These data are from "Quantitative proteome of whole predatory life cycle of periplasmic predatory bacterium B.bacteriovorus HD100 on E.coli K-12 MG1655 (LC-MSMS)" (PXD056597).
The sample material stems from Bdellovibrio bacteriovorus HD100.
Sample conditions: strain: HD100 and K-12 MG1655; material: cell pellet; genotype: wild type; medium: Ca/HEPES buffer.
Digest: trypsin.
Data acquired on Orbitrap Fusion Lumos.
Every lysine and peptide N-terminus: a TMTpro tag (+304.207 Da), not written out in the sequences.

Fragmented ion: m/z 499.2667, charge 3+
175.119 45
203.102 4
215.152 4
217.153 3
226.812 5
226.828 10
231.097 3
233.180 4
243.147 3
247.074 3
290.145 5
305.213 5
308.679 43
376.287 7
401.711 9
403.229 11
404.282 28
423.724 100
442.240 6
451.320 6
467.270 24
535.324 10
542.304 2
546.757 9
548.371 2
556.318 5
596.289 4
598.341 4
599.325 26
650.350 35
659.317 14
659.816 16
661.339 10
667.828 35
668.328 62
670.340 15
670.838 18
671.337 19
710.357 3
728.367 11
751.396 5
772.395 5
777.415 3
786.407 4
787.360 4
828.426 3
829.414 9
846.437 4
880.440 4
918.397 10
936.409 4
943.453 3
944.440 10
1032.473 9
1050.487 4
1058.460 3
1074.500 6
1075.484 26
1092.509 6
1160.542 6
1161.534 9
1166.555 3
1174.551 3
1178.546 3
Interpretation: VMDTEGRIDR (prob. 0.99)
Monoisotopic mass: 1494.7785 Da
Precursor error: -0.2 ppm
Matched intensity: 57%
Bond coverage: 8 of 9
Species: Bdellovibrio bacteriovorus
Explained peaks: 423.724: y7(2+), 175.119: y1, 308.679: y5(2+), 650.350: b3, 404.282: b1, 599.325: y5-NH3, 1075.484: y9-NH3, 403.229: y3, 728.367: y6-NH3, 535.324: b2, 661.339: b9(2+), 944.440: y8-NH3, 546.757: y9(2+), 829.414: y7-NH3, 376.287: a1, 442.240: GRID internal, 1092.509: y9, 1074.500: y9-H2O, 751.396: b4, 305.213: whole tag, 290.145: y2, 846.437: y7, 598.341: y5-H2O, 203.102: TE-CO internal, 880.440: b5, 247.074: MD internal, 231.097: TE internal, 943.453: y8-H2O, 828.426: y7-H2O, 542.304: y4-NH3